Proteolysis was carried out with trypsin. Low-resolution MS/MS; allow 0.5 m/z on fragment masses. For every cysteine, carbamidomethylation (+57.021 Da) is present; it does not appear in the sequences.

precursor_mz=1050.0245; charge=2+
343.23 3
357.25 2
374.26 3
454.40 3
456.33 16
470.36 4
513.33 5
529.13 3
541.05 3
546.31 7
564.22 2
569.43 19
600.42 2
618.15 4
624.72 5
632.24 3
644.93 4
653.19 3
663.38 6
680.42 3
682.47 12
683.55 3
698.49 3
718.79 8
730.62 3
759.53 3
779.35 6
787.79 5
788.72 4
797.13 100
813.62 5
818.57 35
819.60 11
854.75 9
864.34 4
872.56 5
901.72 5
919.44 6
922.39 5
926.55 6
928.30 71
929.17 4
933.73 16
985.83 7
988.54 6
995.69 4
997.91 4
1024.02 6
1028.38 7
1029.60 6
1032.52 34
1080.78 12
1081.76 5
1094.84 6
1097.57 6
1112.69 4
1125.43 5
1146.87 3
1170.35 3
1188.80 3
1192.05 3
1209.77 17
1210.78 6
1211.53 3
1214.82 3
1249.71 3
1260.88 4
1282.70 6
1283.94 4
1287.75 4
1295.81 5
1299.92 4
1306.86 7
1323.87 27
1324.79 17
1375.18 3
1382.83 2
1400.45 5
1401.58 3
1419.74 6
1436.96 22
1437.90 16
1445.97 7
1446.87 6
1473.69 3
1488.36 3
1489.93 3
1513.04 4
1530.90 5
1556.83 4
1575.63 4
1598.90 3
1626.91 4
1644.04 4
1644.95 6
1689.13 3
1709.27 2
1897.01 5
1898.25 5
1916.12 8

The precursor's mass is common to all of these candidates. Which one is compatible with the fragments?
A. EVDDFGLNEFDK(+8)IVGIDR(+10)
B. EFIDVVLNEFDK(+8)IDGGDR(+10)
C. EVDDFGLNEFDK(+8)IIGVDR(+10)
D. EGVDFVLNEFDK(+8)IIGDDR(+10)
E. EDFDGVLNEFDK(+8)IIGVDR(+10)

Option E.

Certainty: 99%
Fragment matches: 456.33 = y_4, 569.43 = y_5, 682.47 = y_6, 818.57 = y_7, 933.73 = y_8, 1080.78 = y_9, 1209.77 = y_10, 1323.87 = y_11, 1436.96 = y_12, 718.79 = y_12++, 797.13 = y_14++, 854.75 = y_15++, 928.30 = y_16++, 564.22 = b_5, 663.38 = b_6, 1530.90 = b_13, 1644.04 = b_14, 1306.86 = y_11-NH3, 374.26 = b_3-H2O, 546.31 = b_5-H2O, 872.56 = b_8-H2O, 1626.91 = b_14-NH3, 1897.01 = b_17-H2O, 683.55 = y_6 isotope, 819.60 = y_7 isotope, 1081.76 = y_9 isotope, 1210.78 = y_10 isotope, 1324.79 = y_11 isotope, 1437.90 = y_12 isotope